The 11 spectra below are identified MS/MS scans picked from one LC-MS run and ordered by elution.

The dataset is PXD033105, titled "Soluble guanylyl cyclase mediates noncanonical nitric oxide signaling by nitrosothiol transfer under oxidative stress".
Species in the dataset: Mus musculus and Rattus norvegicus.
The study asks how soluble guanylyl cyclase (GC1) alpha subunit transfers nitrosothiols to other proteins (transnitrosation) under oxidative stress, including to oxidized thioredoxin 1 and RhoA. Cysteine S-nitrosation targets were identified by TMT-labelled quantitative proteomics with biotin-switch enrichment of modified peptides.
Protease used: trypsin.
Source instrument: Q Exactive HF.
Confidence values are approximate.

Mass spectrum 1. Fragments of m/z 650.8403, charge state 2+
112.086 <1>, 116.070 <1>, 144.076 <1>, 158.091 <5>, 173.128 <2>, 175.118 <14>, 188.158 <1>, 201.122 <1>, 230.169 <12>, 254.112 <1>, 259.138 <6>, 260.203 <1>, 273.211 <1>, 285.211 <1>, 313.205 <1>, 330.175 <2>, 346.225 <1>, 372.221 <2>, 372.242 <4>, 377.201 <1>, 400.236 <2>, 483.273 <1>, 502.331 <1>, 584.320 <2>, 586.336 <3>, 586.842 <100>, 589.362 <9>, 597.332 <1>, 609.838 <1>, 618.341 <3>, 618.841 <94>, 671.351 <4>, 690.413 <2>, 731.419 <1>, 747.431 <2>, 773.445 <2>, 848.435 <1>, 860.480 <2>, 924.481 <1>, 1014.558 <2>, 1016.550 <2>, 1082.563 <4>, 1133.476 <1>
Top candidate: [TMT6plex]-M[Oxidation]SM[Oxidation]TSILTR
Match confidence: good, 90%
Modifications: a TMT 6/10/11-plex tag on the N-terminus, oxidation on M1 and oxidation on M3 | Intensity explained: 52% | Backbone bonds with an ion: 5 of 8 | Order not fixed by the main ion series: S2-M3, I6-T8
Ion assignments:
y1	175.12
y4	502.33
y5	589.36
y6	690.41
y8	924.48
b1	377.20
y1-NH3	158.09
y2-NH3	259.14
y3-NH3	372.22
y7-CH4SO	773.45
y8-CH4SO	860.48
b2-CH4SO	400.24
b6-CH4SO	848.44
precursor-CH4SO^2+	618.84
immonium R-NH3	112.09
cleaved tag	230.17

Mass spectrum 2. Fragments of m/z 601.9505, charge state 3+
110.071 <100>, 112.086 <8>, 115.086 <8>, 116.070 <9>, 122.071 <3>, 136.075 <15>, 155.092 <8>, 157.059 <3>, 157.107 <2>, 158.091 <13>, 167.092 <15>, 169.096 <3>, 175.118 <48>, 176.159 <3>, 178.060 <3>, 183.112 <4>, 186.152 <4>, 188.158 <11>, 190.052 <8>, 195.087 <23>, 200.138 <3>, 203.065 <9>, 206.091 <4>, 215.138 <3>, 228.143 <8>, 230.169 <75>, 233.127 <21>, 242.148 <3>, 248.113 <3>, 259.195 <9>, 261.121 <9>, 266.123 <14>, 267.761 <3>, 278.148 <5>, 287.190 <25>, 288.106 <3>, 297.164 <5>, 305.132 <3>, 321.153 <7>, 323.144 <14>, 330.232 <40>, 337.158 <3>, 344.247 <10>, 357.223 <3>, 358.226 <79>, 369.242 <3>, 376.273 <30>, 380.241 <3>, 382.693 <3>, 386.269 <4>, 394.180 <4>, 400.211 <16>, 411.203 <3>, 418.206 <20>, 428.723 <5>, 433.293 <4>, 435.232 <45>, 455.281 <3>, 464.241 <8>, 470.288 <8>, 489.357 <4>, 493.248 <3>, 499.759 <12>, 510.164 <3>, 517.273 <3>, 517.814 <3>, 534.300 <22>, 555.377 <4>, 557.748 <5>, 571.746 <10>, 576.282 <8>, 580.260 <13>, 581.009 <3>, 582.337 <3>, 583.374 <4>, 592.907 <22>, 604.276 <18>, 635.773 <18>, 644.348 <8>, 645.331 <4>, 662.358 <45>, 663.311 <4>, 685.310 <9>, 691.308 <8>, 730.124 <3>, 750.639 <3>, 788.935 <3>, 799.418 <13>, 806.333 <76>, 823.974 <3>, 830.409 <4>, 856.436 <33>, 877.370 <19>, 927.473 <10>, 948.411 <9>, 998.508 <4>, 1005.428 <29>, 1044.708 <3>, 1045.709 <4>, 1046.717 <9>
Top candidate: [TMT6plex]-GAPC[Methylthio]SDAAGHQVPYR
Match confidence: firm, 99%
Modifications: a TMT 6/10/11-plex tag on the N-terminus and methylthio (MMTS) blocking on C4 | Intensity explained: 78% | Backbone bonds with an ion: 13 of 14 | Order not fixed by the main ion series: P13-Y14
Ion assignments:
y1	175.12
y3	435.23
y4	534.30
y5	662.36
y6	799.42
y6^2+	400.21
y7	856.44
y7^2+	428.72
y8	927.47
y8^2+	464.24
y9	998.51
y9^2+	499.76
b1	287.19
b2	358.23
b3	455.28
b4	604.28
b5	691.31
b6	806.33
b7	877.37
b8	948.41
b9	1005.43
b10^2+	571.75
b11^2+	635.77
b12^2+	685.31
y1-H2O	157.11
y1-NH3	158.09
y2-NH3	321.15
y3-NH3	418.21
y4-NH3	517.27
y5-NH3	645.33
a1	259.20
a2	330.23
a4	576.28
a5	663.31
internal-GH-CO	167.09
internal-AP	169.10
internal-GH	195.09
internal-SD	203.07
internal-PY-CO	233.13
internal-PY	261.12
internal-HQ	266.12
internal-GHQ	323.14
internal-AAGH	337.16
internal-AGHQ	394.18
immonium H	110.07
immonium R-NH3	112.09
immonium Y	136.08
cleaved tag	230.17

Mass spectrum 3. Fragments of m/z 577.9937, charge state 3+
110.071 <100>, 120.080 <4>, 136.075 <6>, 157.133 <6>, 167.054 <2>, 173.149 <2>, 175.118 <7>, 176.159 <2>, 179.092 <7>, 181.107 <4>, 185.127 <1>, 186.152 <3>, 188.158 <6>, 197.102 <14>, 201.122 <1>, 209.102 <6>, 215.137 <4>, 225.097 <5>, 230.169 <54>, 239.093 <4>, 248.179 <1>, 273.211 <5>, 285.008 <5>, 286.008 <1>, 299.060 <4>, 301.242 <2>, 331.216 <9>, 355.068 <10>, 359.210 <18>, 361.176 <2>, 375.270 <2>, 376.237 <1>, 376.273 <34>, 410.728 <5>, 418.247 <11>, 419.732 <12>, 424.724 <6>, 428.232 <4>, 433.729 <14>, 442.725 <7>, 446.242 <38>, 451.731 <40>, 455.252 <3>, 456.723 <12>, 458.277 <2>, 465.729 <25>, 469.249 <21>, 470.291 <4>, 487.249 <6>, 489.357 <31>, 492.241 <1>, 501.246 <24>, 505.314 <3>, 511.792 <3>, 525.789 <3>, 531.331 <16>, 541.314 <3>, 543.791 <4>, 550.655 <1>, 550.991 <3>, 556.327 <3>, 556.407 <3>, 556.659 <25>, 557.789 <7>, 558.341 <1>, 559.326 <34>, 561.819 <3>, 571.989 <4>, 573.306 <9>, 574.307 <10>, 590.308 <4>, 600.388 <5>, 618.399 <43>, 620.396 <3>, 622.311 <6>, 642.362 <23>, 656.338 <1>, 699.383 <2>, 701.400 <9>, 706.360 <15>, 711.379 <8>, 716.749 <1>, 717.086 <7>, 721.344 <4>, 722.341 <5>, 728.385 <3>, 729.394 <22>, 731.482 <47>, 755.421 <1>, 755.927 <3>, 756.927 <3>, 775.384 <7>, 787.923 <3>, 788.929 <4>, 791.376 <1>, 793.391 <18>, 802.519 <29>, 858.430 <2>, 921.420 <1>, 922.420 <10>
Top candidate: [TMT6plex]-ESLM[Oxidation]SHAIELK[TMT6plex]
Match confidence: firm, 99%
Modifications: a TMT 6/10/11-plex tag on the N-terminus, oxidation on M4 and a TMT 6/10/11-plex tag on K11 | Intensity explained: 69% | Backbone bonds with an ion: 10 of 10 | Order not fixed by the main ion series: none
Ion assignments:
y1	376.27
y2	489.36
y3	618.40
y4	731.48
y5	802.52
y6^2+	470.29
b1	359.21
b2	446.24
b3	559.33
b4	706.36
b5	793.39
b6^2+	465.73
b7^2+	501.25
b8^2+	557.79
b9^2+	622.31
y3-H2O	600.39
b2-H2O	428.23
b3-H2O	541.31
b4-CH4SO	642.36
b5-CH4SO	729.39
b5-H2O	775.38
b6-H2O^2+	456.72
b7-H2O^2+	492.24
a1	331.22
a2	418.25
a3	531.33
precursor-CH4SO^3+	556.66
precursor-H2O^3+	571.99
internal-AI-CO	157.13
internal-HA-CO	181.11
internal-AI	185.13
internal-SH-CO	197.10
internal-SL	201.12
internal-HA	209.10
internal-SH	225.10
immonium H	110.07
cleaved tag	230.17

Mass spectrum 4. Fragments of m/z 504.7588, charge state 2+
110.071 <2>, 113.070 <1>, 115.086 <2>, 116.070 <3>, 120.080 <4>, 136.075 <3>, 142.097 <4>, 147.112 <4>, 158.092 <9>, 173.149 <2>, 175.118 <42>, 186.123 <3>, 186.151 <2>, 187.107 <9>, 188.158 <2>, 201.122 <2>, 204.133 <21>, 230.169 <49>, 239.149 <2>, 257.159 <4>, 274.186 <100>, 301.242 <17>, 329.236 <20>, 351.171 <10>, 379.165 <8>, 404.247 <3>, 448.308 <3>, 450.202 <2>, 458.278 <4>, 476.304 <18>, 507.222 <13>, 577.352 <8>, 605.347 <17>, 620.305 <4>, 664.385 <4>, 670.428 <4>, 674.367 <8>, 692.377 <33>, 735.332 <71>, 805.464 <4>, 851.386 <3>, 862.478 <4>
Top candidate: [TMT6plex]-C[Methylthio]AGIDVR
Match confidence: firm, 99%
Modifications: a TMT 6/10/11-plex tag on the N-terminus and methylthio (MMTS) blocking on C1 | Intensity explained: 59% | Backbone bonds with an ion: 6 of 6 | Order not fixed by the main ion series: none
Ion assignments:
y1	175.12
y2	274.19
b1	379.17
b2	450.20
b3	507.22
b4	620.31
b5	735.33
y1-NH3	158.09
y2-NH3	257.16
a1	351.17
cleaved tag	230.17

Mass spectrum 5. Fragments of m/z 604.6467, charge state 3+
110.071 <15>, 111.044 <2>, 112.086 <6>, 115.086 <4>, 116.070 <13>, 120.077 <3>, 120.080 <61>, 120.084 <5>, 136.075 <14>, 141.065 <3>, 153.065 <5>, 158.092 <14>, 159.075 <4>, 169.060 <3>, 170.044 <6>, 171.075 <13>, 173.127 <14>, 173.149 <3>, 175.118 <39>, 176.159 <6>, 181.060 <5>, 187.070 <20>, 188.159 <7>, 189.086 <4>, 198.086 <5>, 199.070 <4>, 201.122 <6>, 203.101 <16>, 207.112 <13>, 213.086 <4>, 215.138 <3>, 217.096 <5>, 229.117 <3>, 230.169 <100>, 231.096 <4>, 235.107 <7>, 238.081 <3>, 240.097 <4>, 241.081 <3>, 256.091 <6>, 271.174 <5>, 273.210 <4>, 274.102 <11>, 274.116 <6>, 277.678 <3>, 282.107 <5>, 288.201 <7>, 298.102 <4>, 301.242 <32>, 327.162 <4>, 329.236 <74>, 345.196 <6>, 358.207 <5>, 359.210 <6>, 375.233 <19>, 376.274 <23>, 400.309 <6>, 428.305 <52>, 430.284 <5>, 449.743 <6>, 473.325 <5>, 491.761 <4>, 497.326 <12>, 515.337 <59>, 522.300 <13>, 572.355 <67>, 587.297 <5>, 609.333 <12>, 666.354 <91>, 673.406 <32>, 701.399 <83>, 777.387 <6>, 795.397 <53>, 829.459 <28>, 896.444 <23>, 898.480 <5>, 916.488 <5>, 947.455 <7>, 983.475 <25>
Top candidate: [TMT6plex]-VVSGEQSTEGSFSLR
Match confidence: firm, 99%
Modifications: a TMT 6/10/11-plex tag on the N-terminus | Intensity explained: 84% | Backbone bonds with an ion: 14 of 14 | Order not fixed by the main ion series: none
Ion assignments:
y1	175.12
y2	288.20
y3	375.23
y4	522.30
y5	609.33
y6	666.35
y7	795.40
y8	896.44
y9	983.48
b1	329.24
b2	428.31
b3	515.34
b4	572.36
b5	701.40
b6	829.46
b7	916.49
y1-NH3	158.09
y2-NH3	271.17
y3-NH3	358.21
y7-H2O	777.39
b3-H2O	497.33
b7-H2O	898.48
a1	301.24
a2	400.31
a5	673.41
internal-GE-CO	159.08
internal-GE-H2O	169.06
internal-ST-H2O	171.08
internal-SL-CO	173.13
internal-GE	187.07
internal-ST	189.09
internal-SL	201.12
internal-TE-CO	203.10
internal-SF-CO	207.11
internal-TE-H2O	213.09
internal-SF-H2O	217.10
internal-TE	231.10
internal-SF	235.11
internal-SGE-H2O	256.09
internal-SGE	274.10
immonium R-NH3	112.09
immonium F	120.08
cleaved tag	230.17

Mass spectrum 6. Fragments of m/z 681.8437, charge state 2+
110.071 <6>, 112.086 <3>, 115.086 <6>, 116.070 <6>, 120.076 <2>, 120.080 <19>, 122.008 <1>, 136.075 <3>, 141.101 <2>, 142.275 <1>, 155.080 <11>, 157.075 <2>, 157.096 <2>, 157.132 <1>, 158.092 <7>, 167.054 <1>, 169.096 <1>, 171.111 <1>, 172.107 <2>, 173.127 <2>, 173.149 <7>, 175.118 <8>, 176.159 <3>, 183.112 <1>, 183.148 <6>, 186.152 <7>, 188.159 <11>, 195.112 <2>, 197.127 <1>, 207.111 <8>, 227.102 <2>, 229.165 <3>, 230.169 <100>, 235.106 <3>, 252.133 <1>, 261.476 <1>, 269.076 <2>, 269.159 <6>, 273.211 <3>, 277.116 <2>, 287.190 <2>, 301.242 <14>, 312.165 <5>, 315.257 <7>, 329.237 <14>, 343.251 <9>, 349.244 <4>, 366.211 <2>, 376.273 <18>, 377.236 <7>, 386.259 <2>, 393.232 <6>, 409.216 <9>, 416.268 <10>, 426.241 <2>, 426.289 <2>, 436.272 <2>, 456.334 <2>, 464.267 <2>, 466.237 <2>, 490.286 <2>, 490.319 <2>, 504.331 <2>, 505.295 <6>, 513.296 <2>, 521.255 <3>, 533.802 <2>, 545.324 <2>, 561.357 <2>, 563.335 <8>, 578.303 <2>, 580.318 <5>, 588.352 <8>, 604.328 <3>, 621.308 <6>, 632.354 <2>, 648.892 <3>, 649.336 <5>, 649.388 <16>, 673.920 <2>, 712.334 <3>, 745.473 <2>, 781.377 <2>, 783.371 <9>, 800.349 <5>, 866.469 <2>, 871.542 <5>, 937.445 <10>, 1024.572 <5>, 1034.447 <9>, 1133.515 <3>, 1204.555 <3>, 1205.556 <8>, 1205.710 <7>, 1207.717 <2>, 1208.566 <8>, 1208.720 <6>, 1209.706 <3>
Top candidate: [TMT6plex]-VSFC[Methylthio]APGPPGR
Match confidence: firm, 99%
Modifications: a TMT 6/10/11-plex tag on the N-terminus and methylthio (MMTS) blocking on C4 | Intensity explained: 45% | Backbone bonds with an ion: 7 of 10 | Order not fixed by the main ion series: P6-G7, P8-G10
Ion assignments:
y1	175.12
y4	426.24
y6	580.32
y8	800.35
y10	1034.45
b1	329.24
b2	416.27
b3	563.34
b4	712.33
b5	783.37
b7	937.45
y1-NH3	158.09
y3-NH3	312.17
y4-NH3	409.22
y5-NH3	466.24
b3-H2O	545.32
a1	301.24
internal-PGP	252.13
immonium R-NH3	112.09
immonium F	120.08
cleaved tag	230.17

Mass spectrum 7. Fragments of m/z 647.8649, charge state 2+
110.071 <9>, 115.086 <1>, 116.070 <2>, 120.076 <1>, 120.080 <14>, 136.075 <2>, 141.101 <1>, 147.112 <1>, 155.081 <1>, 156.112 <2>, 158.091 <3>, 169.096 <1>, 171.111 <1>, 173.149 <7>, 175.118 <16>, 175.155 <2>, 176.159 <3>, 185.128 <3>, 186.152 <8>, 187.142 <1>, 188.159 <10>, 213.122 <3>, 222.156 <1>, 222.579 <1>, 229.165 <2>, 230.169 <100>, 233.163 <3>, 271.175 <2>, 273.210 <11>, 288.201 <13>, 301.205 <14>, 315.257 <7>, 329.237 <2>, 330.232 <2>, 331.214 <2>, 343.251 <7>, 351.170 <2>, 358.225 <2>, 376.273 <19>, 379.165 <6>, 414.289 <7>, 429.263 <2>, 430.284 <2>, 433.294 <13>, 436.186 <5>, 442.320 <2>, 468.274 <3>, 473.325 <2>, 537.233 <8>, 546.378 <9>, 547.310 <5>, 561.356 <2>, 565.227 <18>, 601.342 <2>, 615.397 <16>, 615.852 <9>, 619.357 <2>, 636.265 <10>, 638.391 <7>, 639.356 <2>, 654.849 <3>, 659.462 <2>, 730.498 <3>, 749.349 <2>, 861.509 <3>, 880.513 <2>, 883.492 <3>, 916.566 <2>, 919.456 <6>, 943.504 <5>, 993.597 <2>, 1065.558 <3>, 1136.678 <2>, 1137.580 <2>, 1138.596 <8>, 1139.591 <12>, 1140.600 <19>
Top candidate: [TMT6plex]-C[Methylthio]GEALGLK[TMT6plex]
Match confidence: firm, 98%
Modifications: a TMT 6/10/11-plex tag on the N-terminus, methylthio (MMTS) blocking on C1 and a TMT 6/10/11-plex tag on K8 | Intensity explained: 40% | Backbone bonds with an ion: 6 of 7 | Order not fixed by the main ion series: G6-L7
Ion assignments:
y1	376.27
y3	546.38
y4	659.46
y4^2+	330.23
y5	730.50
y7	916.57
b1	379.17
b2	436.19
b3	565.23
b4	636.27
b5	749.35
b7	919.46
a1	351.17
a3	537.23
precursor-NH3^2+	639.36
cleaved tag	230.17

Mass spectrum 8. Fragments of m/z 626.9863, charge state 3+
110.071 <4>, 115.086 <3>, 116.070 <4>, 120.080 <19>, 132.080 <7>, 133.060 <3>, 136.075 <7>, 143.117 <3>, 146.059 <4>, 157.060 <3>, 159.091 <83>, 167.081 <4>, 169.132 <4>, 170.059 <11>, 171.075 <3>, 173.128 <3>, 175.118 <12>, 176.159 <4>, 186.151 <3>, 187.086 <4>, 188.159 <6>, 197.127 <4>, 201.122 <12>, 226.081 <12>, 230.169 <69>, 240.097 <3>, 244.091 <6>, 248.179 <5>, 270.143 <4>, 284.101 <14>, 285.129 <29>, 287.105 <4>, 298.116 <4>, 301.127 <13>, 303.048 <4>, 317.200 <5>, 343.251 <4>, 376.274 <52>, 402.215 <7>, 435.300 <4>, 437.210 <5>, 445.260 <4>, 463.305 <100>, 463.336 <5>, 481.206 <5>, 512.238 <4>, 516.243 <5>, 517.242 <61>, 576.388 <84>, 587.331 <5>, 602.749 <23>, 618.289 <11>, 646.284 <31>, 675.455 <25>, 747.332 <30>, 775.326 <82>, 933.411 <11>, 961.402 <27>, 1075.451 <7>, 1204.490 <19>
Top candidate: [TMT6plex]-GDDEEWNEVLSK[TMT6plex]
Match confidence: firm, 99%
Modifications: a TMT 6/10/11-plex tag on the N-terminus and a TMT 6/10/11-plex tag on K12 | Intensity explained: 75% | Backbone bonds with an ion: 10 of 11 | Order not fixed by the main ion series: G1-D2
Ion assignments:
y1	376.27
y2	463.31
y3	576.39
y4	675.46
b2	402.22
b3	517.24
b4	646.28
b5	775.33
b6	961.40
b7	1075.45
b8	1204.49
a4	618.29
a5	747.33
a6	933.41
internal-LS-CO	173.13
internal-LS	201.12
internal-NE-H2O	226.08
internal-NE	244.09
internal-WN	301.13
immonium W	159.09
cleaved tag	230.17

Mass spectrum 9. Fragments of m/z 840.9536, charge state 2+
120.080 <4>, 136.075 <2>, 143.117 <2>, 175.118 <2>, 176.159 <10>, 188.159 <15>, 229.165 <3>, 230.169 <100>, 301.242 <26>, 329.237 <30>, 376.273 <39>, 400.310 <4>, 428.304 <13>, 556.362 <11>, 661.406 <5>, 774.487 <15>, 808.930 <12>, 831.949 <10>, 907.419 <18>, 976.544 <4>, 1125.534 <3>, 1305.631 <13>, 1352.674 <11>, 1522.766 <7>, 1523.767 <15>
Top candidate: [TMT6plex]-VVQC[Methylthio]SDLGLDK[TMT6plex]
Match confidence: firm, 99%
Modifications: a TMT 6/10/11-plex tag on the N-terminus, methylthio (MMTS) blocking on C4 and a TMT 6/10/11-plex tag on K11 | Intensity explained: 81% | Backbone bonds with an ion: 7 of 10 | Order not fixed by the main ion series: S5-D6, G8-D10
Ion assignments:
y1	376.27
y4	661.41
y5	774.49
y7	976.54
y8	1125.53
y10	1352.67
b1	329.24
b2	428.30
b3	556.36
b6	907.42
b10	1305.63
a1	301.24
a2	400.31
precursor-H2O^2+	831.95
cleaved tag	230.17

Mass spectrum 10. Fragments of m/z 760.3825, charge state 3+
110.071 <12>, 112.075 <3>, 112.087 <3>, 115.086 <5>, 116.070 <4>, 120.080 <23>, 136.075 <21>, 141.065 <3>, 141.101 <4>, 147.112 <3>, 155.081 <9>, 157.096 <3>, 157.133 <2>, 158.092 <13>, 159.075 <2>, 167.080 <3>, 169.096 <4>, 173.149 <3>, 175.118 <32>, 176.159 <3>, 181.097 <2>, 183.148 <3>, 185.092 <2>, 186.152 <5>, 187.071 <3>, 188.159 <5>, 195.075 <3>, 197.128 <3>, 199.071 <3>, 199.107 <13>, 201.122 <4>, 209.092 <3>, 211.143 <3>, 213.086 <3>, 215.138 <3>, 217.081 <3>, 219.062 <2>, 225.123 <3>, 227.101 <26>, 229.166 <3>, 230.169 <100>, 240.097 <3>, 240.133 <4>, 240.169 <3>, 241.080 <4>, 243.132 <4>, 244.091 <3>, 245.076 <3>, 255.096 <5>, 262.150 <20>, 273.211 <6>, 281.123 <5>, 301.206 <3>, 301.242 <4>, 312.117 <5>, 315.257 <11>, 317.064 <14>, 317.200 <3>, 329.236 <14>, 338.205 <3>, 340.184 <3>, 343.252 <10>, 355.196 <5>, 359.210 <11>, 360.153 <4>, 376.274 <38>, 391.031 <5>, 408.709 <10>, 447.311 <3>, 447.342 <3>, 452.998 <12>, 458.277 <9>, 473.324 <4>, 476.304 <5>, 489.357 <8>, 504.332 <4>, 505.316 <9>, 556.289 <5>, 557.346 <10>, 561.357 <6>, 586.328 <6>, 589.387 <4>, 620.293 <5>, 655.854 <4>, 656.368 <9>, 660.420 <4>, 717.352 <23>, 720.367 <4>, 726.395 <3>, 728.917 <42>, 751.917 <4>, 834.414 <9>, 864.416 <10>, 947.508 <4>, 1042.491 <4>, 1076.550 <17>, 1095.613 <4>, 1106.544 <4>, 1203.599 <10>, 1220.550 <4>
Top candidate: [TMT6plex]-EM[Oxidation]NLTLEPEIFPAATDSR
Match confidence: firm, 99%
Modifications: a TMT 6/10/11-plex tag on the N-terminus and oxidation on M2 | Intensity explained: 37% | Backbone bonds with an ion: 10 of 17 | Order not fixed by the main ion series: M2-N3, L4-T5, E9-I10, P12-D16
Ion assignments:
y1	175.12
y2	262.15
y7	717.35
y8	864.42
y10	1106.54
y11	1203.60
b1	359.21
b3	620.29
b5	834.41
b6	947.51
b7	1076.55
y1-NH3	158.09
y3-NH3	360.15
b3-CH4SO	556.29
internal-PAA	240.13
internal-LEP	340.18
immonium R-NH3	112.09
immonium F	120.08
cleaved tag	230.17

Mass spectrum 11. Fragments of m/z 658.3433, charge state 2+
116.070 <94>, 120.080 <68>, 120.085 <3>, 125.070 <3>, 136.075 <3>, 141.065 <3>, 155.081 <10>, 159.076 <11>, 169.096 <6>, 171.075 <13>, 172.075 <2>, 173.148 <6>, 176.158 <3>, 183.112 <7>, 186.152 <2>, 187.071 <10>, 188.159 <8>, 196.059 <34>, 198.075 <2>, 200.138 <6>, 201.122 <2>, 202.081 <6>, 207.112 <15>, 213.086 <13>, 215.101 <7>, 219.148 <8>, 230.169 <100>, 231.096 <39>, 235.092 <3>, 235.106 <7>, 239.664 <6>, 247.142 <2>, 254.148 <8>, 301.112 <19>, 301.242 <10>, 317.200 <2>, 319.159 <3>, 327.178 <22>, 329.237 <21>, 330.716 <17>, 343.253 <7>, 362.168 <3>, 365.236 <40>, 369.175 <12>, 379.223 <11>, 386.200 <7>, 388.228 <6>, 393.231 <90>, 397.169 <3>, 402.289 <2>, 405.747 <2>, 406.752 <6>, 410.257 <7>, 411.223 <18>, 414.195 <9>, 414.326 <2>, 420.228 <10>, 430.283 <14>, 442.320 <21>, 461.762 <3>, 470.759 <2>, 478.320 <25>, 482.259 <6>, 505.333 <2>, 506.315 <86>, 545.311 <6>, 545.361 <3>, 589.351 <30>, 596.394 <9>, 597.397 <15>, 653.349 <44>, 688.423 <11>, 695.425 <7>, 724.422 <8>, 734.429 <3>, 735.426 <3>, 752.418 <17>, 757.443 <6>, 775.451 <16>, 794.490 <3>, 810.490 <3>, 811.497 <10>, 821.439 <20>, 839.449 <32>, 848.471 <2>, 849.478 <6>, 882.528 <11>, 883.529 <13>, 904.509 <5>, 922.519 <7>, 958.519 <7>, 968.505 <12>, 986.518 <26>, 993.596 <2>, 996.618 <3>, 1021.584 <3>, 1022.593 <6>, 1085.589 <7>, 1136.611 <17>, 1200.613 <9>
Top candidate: [TMT6plex]-YIM[Oxidation]VSFVDP
Match confidence: firm, 99%
Modifications: a TMT 6/10/11-plex tag on the N-terminus and oxidation on M3 | Intensity explained: 63% | Backbone bonds with an ion: 8 of 8 | Order not fixed by the main ion series: none
Ion assignments:
y1	116.07
y2	231.10
b1	393.23
b2	506.32
b3	653.35
b4	752.42
b5	839.45
b6	986.52
b7	1085.59
b8	1200.61
y2-H2O	213.09
b3-CH4SO	589.35
b4-CH4SO	688.42
b5-CH4SO	775.45
b5-H2O	821.44
b6-CH4SO	922.52
b6-H2O	968.51
b7-CH4SO	1021.58
b8-CH4SO	1136.61
a1	365.24
a2	478.32
a4	724.42
a6	958.52
internal-SF-CO	207.11
internal-VD	215.10
internal-FV-CO	219.15
internal-SF	235.11
internal-FV	247.14
internal-FVD	362.17
immonium F	120.08
immonium Y	136.08
cleaved tag	230.17